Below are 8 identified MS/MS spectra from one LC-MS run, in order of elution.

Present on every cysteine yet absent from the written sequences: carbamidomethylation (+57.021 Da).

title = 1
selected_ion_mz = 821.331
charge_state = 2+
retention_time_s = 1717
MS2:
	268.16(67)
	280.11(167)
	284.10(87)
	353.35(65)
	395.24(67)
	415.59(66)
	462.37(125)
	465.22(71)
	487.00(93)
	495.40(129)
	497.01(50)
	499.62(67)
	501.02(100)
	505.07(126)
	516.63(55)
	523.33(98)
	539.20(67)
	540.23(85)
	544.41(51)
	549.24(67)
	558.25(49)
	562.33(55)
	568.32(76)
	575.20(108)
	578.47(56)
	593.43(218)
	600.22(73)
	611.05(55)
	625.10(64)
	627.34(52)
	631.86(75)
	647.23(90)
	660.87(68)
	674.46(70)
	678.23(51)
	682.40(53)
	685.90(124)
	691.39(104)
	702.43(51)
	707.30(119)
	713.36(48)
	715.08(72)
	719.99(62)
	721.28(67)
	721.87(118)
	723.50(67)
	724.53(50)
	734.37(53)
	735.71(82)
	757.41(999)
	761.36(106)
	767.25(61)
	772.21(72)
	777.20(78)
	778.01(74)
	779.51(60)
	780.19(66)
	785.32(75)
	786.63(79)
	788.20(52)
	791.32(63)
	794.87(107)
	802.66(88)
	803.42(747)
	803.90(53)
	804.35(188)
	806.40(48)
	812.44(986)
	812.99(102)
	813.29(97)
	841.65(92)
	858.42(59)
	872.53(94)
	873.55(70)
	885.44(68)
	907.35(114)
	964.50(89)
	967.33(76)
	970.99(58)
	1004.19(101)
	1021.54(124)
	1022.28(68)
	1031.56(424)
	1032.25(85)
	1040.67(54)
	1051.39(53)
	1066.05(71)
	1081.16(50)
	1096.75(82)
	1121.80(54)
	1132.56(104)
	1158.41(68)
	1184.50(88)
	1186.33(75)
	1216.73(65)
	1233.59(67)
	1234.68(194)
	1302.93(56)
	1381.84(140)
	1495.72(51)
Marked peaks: 812.44 (prec-H2O(2+)), 685.90 (y13(2+)), 1021.54 (y10), 707.30 (a8), 907.35 (y8), 575.20 (y5), 964.50 (y9), 1184.50 (y11), 721.28 (y14(2+)), 788.20 (b9-H2O), 1495.72 (b15), 678.23 (b7), 558.25 (y5-NH3), 806.40 (b9)
Call: AEAGEYGGACTCPNGK
Assignment confidence: near certain, 99%
Alternative assignments: none found
Chemical formula: C65H100N20O26S2; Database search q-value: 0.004; Organism: Prymnesium parvum; Order taken from the database: A1-E2, G4-E5, C10-T11, C12-G15

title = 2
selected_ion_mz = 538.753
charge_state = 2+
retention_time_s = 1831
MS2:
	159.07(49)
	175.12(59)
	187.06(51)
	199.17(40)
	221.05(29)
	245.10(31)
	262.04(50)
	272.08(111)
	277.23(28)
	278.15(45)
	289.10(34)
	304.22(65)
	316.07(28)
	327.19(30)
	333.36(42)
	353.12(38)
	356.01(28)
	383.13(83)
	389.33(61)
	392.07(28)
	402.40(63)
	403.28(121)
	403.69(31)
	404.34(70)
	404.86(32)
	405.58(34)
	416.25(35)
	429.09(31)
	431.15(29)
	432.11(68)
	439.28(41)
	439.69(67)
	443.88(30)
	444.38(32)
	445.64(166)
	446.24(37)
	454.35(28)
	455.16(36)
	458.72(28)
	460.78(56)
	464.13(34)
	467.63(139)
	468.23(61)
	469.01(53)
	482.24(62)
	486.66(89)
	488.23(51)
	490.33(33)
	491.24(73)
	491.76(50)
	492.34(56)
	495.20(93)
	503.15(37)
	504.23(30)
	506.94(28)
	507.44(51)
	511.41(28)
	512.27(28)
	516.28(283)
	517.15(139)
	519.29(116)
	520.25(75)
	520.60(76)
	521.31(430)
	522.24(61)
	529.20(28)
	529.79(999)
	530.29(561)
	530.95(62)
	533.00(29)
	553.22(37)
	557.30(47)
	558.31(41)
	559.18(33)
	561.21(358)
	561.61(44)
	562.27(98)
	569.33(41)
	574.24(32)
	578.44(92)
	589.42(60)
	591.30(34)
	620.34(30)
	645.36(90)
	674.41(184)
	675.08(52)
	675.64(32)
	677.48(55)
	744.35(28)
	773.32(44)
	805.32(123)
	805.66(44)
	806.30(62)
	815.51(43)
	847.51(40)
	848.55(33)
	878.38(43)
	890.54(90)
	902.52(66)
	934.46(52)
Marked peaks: 529.79 (prec-H2O(2+)), 561.21 (y4), 516.28 (b5), 674.41 (y5), 467.63 (y7(2+)), 805.32 (y6), 403.28 (b4 or y6(2+)), 272.08 (b3), 645.36 (b6), 432.11 (y3), 902.52 (b8), 304.22 (y2), 175.12 (y1), 934.46 (y7), 773.32 (b7)
Call: AAEMIEQER
Assignment confidence: near certain, 99%
Alternative assignments: none found
Chemical formula: C43H73N13O17S; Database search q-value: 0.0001; Organism: Prymnesium parvum; Order taken from the database: none

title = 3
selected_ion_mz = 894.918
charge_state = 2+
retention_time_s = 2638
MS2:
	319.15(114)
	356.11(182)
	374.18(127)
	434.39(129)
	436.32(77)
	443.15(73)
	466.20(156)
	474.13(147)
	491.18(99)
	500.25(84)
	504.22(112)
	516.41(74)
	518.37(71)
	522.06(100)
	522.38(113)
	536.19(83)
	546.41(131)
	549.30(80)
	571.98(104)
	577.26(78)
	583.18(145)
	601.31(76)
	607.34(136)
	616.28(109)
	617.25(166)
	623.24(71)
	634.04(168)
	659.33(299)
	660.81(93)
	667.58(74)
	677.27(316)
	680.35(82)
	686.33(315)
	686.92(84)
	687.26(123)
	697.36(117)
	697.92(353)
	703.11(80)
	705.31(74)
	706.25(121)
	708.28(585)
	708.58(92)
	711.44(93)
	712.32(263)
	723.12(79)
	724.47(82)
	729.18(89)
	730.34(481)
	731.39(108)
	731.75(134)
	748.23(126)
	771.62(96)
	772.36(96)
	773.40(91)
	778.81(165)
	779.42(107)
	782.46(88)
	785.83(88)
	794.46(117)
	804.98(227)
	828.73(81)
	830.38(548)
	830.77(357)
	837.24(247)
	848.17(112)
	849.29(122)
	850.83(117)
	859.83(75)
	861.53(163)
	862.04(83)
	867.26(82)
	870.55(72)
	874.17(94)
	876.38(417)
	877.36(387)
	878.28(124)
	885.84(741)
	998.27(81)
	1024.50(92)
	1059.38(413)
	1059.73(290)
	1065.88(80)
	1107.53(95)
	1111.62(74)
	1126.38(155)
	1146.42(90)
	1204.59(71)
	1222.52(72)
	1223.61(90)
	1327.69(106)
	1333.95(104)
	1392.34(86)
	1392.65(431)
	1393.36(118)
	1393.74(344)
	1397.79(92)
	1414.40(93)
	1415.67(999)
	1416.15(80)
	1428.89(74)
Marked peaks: 1415.67 (y14), 885.84 (prec-H2O(2+)), 708.28 (y14(2+)), 730.34 (b8), 1059.38 (y10), 677.27 (y6), 659.33 (y6-H2O), 712.32 (b8-H2O), 356.11 (b4-H2O), 861.53 (y8), 374.18 (b4), 794.46 (y16(2+)), 731.39 (b8 M+1), 1327.69 (b14), 772.36 (y7-H2O), 1223.61 (b13-NH3), 1146.42 (y11), 549.30 (y5), 443.15 (a5), 1222.52 (b13-H2O)
Call: NSATPDGSPTALQSSAER
Assignment confidence: near certain, 98%
Alternative assignments: none found
Chemical formula: C71H117N23O31; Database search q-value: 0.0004; Organism: Prymnesium parvum; Order taken from the database: N1-S2, A3-T4, P5-G7, P9-T10, A11-L12, S15-R18

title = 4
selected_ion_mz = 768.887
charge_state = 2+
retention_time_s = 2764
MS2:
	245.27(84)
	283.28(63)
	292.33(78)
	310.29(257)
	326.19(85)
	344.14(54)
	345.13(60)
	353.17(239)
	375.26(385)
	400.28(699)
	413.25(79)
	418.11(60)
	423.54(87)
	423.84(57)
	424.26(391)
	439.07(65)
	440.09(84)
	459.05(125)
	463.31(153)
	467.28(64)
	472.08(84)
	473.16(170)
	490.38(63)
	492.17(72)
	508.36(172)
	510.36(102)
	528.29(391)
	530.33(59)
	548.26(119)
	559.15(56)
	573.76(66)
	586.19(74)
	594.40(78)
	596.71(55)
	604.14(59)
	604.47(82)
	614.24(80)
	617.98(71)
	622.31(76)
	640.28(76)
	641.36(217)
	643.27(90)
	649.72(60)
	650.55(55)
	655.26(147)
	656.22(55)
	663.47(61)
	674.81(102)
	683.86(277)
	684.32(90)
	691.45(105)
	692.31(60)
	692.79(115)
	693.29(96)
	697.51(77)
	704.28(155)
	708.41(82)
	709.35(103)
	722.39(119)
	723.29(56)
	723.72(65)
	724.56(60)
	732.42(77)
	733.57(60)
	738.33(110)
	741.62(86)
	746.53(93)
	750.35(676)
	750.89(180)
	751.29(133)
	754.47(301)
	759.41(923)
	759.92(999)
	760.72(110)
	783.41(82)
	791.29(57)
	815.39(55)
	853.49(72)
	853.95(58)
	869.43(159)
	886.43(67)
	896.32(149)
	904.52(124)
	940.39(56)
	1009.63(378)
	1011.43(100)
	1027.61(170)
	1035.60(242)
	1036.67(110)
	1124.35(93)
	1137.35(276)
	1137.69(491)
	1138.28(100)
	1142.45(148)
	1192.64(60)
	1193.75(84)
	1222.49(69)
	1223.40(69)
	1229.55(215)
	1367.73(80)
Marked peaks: 759.92 (prec-H2O(2+)), 400.28 (y3), 1137.69 (b11), 528.29 (y4), 1009.63 (b10), 754.47 (y6), 683.86 (y12(2+)), 641.36 (y5), 1229.55 (y11), 1027.61 (y9), 869.43 (y7), 896.32 (b9), 1142.45 (y10), 510.36 (b5 or y4-H2O), 783.41 (b8), 640.28 (a7), 492.17 (b5-H2O), 940.39 (y8)
Call: LGHSDSADLLQPQR
Assignment confidence: near certain, 99%
Alternative assignments: none found
Chemical formula: C64H105N21O23; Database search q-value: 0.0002; Organism: Prymnesium parvum; Order taken from the database: L1-G2, P12-R14

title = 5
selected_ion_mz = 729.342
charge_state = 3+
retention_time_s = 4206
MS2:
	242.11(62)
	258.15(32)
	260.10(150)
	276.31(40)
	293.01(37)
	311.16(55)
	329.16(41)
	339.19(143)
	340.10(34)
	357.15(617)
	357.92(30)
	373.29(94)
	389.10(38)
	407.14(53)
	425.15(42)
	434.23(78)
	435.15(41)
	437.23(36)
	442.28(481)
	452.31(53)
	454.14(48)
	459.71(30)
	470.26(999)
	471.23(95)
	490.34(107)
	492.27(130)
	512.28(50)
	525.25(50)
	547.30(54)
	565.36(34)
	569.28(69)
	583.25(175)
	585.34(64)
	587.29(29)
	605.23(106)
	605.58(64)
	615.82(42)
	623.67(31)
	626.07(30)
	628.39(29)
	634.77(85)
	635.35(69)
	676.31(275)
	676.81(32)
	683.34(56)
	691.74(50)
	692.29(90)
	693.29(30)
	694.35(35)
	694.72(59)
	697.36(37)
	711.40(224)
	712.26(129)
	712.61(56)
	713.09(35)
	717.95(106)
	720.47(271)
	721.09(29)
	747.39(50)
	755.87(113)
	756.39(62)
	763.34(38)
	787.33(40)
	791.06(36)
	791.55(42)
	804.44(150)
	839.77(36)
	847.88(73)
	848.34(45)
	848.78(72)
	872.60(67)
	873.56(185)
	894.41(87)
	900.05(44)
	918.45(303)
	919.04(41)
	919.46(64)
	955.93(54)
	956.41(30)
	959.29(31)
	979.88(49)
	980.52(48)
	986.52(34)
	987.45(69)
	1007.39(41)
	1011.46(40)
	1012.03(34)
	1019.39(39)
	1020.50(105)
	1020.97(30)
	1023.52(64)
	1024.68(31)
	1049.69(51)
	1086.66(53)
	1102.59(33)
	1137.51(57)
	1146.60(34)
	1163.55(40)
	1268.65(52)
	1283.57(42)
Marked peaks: 918.45 (y8), 676.31 (y6 or b6), 804.44 (y7), 492.27 (b4), 755.87 (y13(2+) or b13(2+)), 490.34 (y4), 605.23 (y5), 1020.50 (b18(2+)), 373.29 (b7-H2O(2+)), 894.41 (b8), 634.77 (b11(2+)), 847.88 (y15(2+)), 569.28 (b10(2+)), 1023.52 (b9), 1137.51 (b10), 955.93 (b17(2+)), 1268.65 (b11), 525.25 (y9(2+)), 512.28 (b9(2+)), 1163.55 (y10), 787.33 (y7-NH3), 763.34 (b7), 258.15 (y2-H2O), 1024.68 (b9 M+1), 587.29 (y5-H2O)
Call: LHIQPSSMENMNQADTLEK
Assignment confidence: near certain, 99%
Alternative assignments: none found
Chemical formula: C90H148N26O33S2; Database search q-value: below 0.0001; Organism: Prymnesium parvum; Order taken from the database: L1-Q4, P5-S7, Q13-A14, T16-L17

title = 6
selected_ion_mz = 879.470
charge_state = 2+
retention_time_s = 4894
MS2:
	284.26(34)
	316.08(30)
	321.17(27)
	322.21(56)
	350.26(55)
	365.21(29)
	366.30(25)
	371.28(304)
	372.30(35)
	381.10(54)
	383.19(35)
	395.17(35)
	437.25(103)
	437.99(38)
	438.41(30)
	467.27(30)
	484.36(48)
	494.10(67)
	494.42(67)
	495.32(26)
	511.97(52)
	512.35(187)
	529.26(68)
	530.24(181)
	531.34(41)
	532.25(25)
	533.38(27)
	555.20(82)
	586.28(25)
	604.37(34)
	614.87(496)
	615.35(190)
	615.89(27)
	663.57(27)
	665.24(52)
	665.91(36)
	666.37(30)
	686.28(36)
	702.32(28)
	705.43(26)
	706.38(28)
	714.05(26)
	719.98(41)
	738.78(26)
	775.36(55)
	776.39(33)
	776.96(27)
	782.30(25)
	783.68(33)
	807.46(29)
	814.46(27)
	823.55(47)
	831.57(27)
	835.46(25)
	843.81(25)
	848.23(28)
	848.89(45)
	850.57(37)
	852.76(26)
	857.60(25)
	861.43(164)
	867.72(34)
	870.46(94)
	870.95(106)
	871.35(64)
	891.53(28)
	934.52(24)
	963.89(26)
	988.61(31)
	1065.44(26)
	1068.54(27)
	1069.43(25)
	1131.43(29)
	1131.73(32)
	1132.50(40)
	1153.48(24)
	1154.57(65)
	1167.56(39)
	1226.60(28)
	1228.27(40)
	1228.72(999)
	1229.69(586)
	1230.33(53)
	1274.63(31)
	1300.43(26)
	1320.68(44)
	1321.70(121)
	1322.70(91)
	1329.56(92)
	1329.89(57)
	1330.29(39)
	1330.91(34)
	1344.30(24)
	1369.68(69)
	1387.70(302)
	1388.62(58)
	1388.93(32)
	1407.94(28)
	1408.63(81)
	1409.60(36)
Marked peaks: 1228.72 (y11), 1229.69 (y11 M+1), 614.87 (y11(2+)), 371.28 (y3), 1387.70 (b13), 512.35 (b5-H2O), 530.24 (b5), 870.46 (prec-H2O(2+)), 1329.56 (y12), 1369.68 (b13-H2O), 1388.62 (b13 M+1), 484.36 (y4), 531.34 (b5 M+1), 372.30 (y3 M+1), 1274.63 (b12), 316.08 (b3), 467.27 (y4-NH3), 706.38 (b7-H2O)
Call: VESLTPPAYNTTIPVR
Assignment confidence: near certain, 99%
Alternative assignments: none found
Chemical formula: C79H128N20O25; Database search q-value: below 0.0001; Organism: Prymnesium parvum; Order taken from the database: V1-S3, P6-T12, P14-R16

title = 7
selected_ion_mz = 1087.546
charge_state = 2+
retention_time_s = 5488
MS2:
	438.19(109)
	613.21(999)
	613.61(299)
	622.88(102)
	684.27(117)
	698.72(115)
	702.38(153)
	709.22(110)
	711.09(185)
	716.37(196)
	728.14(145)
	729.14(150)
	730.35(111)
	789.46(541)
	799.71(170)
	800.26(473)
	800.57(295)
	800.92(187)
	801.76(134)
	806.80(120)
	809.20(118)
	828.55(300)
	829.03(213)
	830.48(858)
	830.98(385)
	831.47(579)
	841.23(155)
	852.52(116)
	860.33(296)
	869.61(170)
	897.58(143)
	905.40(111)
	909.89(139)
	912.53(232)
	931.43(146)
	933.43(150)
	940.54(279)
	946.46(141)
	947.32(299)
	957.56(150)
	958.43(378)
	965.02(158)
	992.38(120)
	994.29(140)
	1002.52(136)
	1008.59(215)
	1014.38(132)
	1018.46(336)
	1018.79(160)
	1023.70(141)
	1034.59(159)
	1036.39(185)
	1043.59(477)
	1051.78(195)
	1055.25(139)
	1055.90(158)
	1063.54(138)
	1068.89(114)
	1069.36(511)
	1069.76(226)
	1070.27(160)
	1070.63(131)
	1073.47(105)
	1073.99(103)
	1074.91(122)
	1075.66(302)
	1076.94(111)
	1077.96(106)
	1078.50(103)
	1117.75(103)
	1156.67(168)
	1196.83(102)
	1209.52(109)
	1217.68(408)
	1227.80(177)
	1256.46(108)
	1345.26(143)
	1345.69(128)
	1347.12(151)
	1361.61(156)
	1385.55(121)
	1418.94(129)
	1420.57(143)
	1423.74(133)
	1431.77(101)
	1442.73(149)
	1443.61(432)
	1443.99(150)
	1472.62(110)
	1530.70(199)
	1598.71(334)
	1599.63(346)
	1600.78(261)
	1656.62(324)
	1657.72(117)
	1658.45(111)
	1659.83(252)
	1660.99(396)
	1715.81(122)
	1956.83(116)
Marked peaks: 789.46 (y9), 1217.68 (y14), 1018.46 (y12), 947.32 (y11), 860.33 (y10), 940.54 (b9-NH3), 716.37 (b7), 1156.67 (b11), 702.38 (y8), 957.56 (b9), 1345.69 (y15), 1715.81 (b18), 1385.55 (b14), 684.27 (y8-H2O), 1956.83 (b21), 1472.62 (b15), 1209.52 (b12-H2O), 1078.50 (prec-H2O(2+))
Call: VSEISAELQQAASASGADAAVAK
Assignment confidence: near certain, 99%
Alternative assignments: none found
Chemical formula: C90H152N26O36; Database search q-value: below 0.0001; Organism: Prymnesium parvum; Order taken from the database: V1-E7, Q10-A11, G16-D18, A19-V21, A22-K23

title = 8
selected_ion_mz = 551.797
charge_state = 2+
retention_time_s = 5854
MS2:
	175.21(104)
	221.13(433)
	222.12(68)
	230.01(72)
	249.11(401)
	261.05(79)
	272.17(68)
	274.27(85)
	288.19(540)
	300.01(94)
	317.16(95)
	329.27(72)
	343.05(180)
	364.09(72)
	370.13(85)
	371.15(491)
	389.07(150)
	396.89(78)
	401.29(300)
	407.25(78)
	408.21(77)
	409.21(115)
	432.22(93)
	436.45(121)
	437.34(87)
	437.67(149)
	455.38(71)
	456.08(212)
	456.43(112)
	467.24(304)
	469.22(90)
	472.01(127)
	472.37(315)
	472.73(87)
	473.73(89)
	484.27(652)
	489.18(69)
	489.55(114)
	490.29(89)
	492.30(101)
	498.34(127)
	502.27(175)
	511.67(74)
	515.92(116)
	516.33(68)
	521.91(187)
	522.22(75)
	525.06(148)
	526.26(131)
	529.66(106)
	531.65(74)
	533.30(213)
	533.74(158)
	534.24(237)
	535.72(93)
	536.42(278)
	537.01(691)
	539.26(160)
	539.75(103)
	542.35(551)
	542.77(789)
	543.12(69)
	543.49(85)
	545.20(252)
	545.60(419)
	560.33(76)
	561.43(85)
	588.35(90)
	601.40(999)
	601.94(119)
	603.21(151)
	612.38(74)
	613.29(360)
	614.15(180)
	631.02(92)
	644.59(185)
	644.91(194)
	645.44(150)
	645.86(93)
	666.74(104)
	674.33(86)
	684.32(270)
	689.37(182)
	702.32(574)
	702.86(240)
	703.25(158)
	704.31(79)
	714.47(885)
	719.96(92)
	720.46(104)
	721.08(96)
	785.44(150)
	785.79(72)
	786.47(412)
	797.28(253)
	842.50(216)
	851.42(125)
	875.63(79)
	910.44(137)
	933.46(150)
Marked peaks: 601.40 (y5), 714.47 (y6), 542.77 (prec-H2O(2+)), 484.27 (b5-H2O), 702.32 (b7), 288.19 (y2), 371.15 (b4-H2O), 613.29 (b6-H2O), 472.37 (y4), 401.29 (y3), 684.32 (b7-H2O), 842.50 (y8), 614.15 (b6-H2O M+1), 502.27 (b5), 785.44 (y7), 389.07 (b4), 910.44 (b9-H2O), 175.21 (y1), 261.05 (b2), 455.38 (y4-NH3)
Call: EMGAIEALLR
Assignment confidence: near certain, 99%
Alternative assignments: none found
Chemical formula: C47H83N13O15S; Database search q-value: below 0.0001; Organism: Prymnesium parvum; Order taken from the database: E1-M2

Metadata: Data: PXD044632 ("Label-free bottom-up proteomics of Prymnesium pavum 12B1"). The sample was sourced from Prymnesium parvum. Sample details: strain: 12B1; material: lyophilized cell pellet; extract: tryptic peptides (urea/SDS lysate). The proteins underwent trypsin digestion. Instrument used: Orbitrap Fusion. Fragmentation used: CID. The fragment scans are low resolution (about ±0.5 m/z).